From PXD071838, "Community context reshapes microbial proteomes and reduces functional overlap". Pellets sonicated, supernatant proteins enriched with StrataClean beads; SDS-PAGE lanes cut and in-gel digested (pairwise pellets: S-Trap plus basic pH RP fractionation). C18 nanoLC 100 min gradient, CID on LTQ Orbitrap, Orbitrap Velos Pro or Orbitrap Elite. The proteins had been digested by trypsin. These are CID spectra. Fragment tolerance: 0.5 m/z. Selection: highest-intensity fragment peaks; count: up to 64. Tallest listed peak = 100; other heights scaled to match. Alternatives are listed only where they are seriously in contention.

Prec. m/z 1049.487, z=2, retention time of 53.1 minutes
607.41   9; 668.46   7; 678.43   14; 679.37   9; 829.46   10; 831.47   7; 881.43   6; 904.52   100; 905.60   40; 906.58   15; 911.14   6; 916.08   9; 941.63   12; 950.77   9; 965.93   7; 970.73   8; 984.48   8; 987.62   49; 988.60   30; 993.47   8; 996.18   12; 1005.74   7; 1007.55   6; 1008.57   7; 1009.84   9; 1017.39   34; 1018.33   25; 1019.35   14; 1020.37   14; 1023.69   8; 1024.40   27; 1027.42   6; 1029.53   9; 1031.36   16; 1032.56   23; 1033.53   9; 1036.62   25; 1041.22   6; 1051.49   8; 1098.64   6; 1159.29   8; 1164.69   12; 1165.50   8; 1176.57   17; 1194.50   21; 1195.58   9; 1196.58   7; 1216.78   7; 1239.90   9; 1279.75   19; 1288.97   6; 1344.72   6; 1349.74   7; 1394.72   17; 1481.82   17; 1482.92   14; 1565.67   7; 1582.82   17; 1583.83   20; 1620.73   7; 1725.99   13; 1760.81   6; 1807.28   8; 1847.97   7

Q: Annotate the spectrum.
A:
607.41: y5
678.43: y6 +A
904.52: y8 +PE
1051.49: y9 +M[+15.9949]
1164.69: y10 +I
1279.75: y11 +D
1394.72: y12 +D
1481.82: y13 +S
1582.82: y14 +T
1194.50: b11
1029.53: b10-H2O
1176.57: b11-H2O
905.60: y8 isotope
1165.50: y10 isotope
1195.58: b11 isotope
1482.92: y13 isotope
1583.83: y14 isotope

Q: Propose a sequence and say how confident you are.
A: LSEGETSDDIM[+15.9949]PEAYAVVR
Match confidence: 99%
Other candidates: none found